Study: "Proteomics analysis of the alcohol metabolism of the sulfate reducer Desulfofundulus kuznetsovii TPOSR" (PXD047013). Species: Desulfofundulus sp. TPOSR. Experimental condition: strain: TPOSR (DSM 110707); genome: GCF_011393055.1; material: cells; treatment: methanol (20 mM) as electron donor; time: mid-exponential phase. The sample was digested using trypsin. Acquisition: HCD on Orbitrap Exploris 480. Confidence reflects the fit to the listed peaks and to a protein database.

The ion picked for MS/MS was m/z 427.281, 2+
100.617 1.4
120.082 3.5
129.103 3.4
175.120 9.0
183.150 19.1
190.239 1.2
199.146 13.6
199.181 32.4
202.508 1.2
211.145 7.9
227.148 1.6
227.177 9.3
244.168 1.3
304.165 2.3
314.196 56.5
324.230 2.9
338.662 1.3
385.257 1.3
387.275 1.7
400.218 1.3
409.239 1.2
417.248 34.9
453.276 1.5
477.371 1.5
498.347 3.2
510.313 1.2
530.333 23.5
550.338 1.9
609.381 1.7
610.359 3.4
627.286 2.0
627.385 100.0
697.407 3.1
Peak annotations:
* 175.120 = y1
* 304.165 = y2
* 417.248 = y3
* 530.333 = y4
* 627.385 = y5
* 314.196 = y5++
* 227.177 = b2
* 324.230 = b3
* 400.218 = y3-NH3
* 609.381 = y5-H2O
* 610.359 = y5-NH3
* 199.181 = a2
* 183.150 = LP-CO internal
* 211.145 = LP internal
* 453.276 = PILE internal
Peptide: LLPILER [0.99]
Matched intensity: 87%; Backbone bonds with an ion: 5 of 6; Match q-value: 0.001; Neutral mass: 852.547 Da; Cleavage: one end was not made by the enzyme; Order taken from the database: none